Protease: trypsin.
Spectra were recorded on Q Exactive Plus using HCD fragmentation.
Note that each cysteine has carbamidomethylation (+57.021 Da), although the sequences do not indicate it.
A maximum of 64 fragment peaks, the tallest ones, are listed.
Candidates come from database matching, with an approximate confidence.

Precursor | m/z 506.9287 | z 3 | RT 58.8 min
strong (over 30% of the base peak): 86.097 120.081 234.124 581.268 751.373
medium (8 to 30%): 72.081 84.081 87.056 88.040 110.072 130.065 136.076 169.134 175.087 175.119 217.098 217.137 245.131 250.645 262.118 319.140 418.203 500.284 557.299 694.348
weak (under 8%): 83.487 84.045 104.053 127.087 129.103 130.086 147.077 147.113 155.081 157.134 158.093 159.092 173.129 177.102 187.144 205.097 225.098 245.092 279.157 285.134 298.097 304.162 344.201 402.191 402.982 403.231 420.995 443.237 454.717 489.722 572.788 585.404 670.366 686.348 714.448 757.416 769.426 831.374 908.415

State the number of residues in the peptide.
14 amino acid residues.

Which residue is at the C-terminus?
The residue is arginine (R).

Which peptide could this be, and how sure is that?
FGAVHSYSIGPVER
Assignment confidence: 99%
Competing matches: none in contention

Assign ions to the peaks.
y1 (175.119); y2 (304.162); y3 (403.231); y4 (500.284); y4^2 (250.645); y5 (557.299); y5^2 (279.157); y7 (757.416); y10^2 (572.788); y13^2 (686.348); b2 (205.097); y1-NH3 (158.093); b8-H2O (831.374); a2 (177.102); GP-CO internal (127.087); GP internal (155.081); HS internal (225.098); immonium V (72.081); immonium E-H2O (84.045); immonium L/I (86.097); immonium H (110.072); immonium F (120.081); immonium Y (136.076)
Another precursor seems to contribute: NFGLYNER (2+, m/z 506.75): b2 (262.118); b3 (319.140); y3 (418.203); y4 (581.268); y5 (694.348); y6 (751.373)